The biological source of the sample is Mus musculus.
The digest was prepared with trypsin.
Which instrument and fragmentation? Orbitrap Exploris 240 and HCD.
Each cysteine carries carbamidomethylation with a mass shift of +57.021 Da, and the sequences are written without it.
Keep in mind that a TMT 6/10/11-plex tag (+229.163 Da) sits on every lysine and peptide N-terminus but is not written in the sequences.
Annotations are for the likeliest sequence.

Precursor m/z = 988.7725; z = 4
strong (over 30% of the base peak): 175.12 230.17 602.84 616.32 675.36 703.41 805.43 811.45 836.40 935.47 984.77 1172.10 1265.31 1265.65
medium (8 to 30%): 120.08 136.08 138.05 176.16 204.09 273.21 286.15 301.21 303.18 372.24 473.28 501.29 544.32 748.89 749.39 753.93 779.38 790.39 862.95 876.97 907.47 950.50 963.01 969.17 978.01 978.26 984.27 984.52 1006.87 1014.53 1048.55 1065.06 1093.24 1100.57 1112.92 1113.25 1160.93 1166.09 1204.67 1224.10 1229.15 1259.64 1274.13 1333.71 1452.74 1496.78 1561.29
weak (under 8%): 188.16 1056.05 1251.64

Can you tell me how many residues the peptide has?
Peptide length = 29 residues.

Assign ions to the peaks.
120.08: imm F, 136.08: imm Y, 175.12: y1, 230.17: whole tag, 273.21: a1, 286.15: y2-NH3, 301.21: b1, 303.18: y2, 372.24: b2, 473.28: y4, 501.29: b3, 544.32: y5, 602.84: y9++, 616.32: b4, 675.36: y6, 703.41: b9++, 748.89: y11++, 749.39: y11++ 13C, 753.93: b10++, 779.38: b5, 790.39: y7, 805.43: y12++, 811.45: b11++, 836.40: b6, 862.95: y13++, 876.97: b12++, 907.47: a7, 935.47: b7, 950.50: b13++, 963.01: y15++, 984.27: precursor-H2O++++, 984.52: precursor-NH3++++, 984.77: precursor-NH3++++ 13C, 1014.53: b14++, 1048.55: b8, 1056.05: b15-H2O++, 1065.06: b15++, 1093.24: b23+++, 1100.57: y17++, 1112.92: y25+++, 1113.25: y25+++ 13C, 1166.09: y18++, 1172.10: b17++, 1204.67: y9, 1274.13: y20++, 1333.71: y10, 1496.78: y11

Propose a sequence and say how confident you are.
AAEDYGVIKTDMFQTVDLYEGKDMAAVQR
Certainty: 99%

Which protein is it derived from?
Transgelin (Tagln, P37804), residues 100 to 128.

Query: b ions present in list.
b1, b2, b3, b4, b5, b6, b7, b8, b9, b10, b11, b12, b13, b14, b15, b17 and b23.

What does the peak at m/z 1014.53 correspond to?
That peak, m/z 1014.53, is b14++: the first 14 residues (AAEDYGVIKTDMFQ), charge 2+.

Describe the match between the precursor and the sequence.
From the calculated m/z, 988.7664, an error of +6.1 ppm follows.